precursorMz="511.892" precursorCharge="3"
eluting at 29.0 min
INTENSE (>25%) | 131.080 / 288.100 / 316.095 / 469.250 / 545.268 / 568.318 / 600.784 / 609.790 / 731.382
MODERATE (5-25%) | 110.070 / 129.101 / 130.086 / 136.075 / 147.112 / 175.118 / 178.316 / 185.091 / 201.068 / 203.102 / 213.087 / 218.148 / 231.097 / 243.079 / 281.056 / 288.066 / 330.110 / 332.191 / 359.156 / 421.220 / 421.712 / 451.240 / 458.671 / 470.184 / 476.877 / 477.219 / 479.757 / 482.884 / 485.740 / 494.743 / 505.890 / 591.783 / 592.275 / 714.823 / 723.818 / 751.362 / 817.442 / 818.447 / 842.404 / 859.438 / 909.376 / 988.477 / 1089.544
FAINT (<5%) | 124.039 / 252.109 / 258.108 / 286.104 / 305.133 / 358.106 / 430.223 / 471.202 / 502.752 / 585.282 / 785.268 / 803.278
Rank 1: SC[Nethylmaleimide]ETEQYVHNAK (0.99)
Modifications: N-ethylmaleimide on C2; Share of listed intensity explained: 76%; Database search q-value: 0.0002; Measured neutral mass: 1532.654 Da
Interpreted peaks:
288.10	a2
609.79	y10²⁺
600.78	y10-H2O²⁺
545.27	y9²⁺
731.38	y6
469.25	y4
316.10	b2
568.32	y5
723.82	y11²⁺
136.08	imm. Y
859.44	y7
332.19	y3
482.88	y11³⁺
485.74	y8-H2O²⁺
147.11	y1
203.10	internal ET-CO
494.74	y8²⁺
359.16	internal TEQ
421.71	y7-NH3²⁺
988.48	y8
842.40	y7-NH3
110.07	imm. H
129.10	y1-H2O
231.10	internal ET
130.09	y1-NH3
213.09	internal ET-H2O
505.89	p-H2O³⁺
330.11	internal C[Nethylmaleimide]E-CO
218.15	y2
451.24	y4-H2O
803.28	b6
358.11	internal C[Nethylmaleimide]E
252.11	internal HN
430.22	y7²⁺
258.11	internal EQ
785.27	b6-H2O

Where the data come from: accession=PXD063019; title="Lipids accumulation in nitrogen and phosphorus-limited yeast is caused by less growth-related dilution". The study covers Yarrowia lipolytica and Rhodotorula toruloides. Conditions of this sample: strain: IFO0880; material: cells; method: label-free data-dependent acquisition, Orbitrap Fusion Lumos. The proteins underwent trypsin digestion. Peptides were fragmented with HCD.